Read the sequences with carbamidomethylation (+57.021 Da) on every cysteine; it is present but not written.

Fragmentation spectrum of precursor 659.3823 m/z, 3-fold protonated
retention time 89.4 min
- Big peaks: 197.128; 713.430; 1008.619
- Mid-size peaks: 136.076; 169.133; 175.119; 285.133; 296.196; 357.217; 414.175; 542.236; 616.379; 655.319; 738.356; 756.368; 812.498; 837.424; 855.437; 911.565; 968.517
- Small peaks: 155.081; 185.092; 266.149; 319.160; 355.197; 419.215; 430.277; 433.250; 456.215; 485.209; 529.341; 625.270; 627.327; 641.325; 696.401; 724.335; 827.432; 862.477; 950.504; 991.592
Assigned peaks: {"175.119": "y1 +R", "430.277": "y4 +ALA", "529.341": "y5 +V", "616.379": "y6 +S", "713.430": "y7 +P", "357.217": "y7^2", "812.498": "y8 +V", "911.565": "y9 +V", "1008.619": "y10 +P", "285.133": "b2 +FH", "414.175": "b3 +E", "485.209": "b4 +A", "542.236": "b5 +G", "655.319": "b6 +I", "756.368": "b7 +T", "855.437": "b8 +V", "968.517": "b9 +I", "696.401": "y7-NH3", "991.592": "y10-NH3", "319.160": "b6-H2O^2", "738.356": "b7-H2O", "837.424": "b8-H2O", "419.215": "b8-H2O^2", "950.504": "b9-H2O", "627.327": "a6", "169.133": "PV-CO internal", "185.092": "PS internal", "197.128": "PV internal", "296.196": "PVV internal", "355.197": "PSVA internal"}
Best match: FHEAGITVIPVVPSVALAR, probability 99%
Mods: none
Calculated monoisotopic mass: 1975.1255 Da
Precursor error: -0.2 ppm
Bond coverage: 15 of 18
Organism: Streptococcus mutans
Residues whose order the peaks leave open: F1-H2, A16-A18

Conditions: Sample source (organism): Streptococcus mutans serotype C. The digest was prepared with trypsin. Spectra were acquired on Q Exactive HF.